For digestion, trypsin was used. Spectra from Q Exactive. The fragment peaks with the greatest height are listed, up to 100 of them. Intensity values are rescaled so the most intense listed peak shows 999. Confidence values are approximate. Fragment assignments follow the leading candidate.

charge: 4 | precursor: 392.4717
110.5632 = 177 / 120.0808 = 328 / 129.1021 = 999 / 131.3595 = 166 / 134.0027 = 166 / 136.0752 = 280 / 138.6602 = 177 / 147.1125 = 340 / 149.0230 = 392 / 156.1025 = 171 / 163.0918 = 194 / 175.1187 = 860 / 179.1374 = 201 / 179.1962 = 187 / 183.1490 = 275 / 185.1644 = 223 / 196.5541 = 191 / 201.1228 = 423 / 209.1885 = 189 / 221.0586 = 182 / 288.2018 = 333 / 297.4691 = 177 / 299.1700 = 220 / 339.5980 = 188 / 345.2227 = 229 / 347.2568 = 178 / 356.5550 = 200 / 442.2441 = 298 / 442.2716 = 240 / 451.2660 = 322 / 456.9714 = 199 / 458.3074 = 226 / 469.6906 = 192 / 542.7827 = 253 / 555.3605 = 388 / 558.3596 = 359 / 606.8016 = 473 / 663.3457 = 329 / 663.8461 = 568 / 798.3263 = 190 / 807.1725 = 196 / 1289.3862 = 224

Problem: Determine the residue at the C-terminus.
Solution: Arginine (R).

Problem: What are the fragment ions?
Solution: {"y1 +R": 175.1187, "y2 +L": 288.2018, "y3 +Y": 451.2660, "y6^2 +RFE": 442.2441, "y9^2 +EAE": 606.8016, "y10^2 +L": 663.3457, "b5": 555.3605, "imm. F": 120.0808, "imm. Y": 136.0752}

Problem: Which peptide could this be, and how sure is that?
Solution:
* IKLEAERFEYLR, 0.99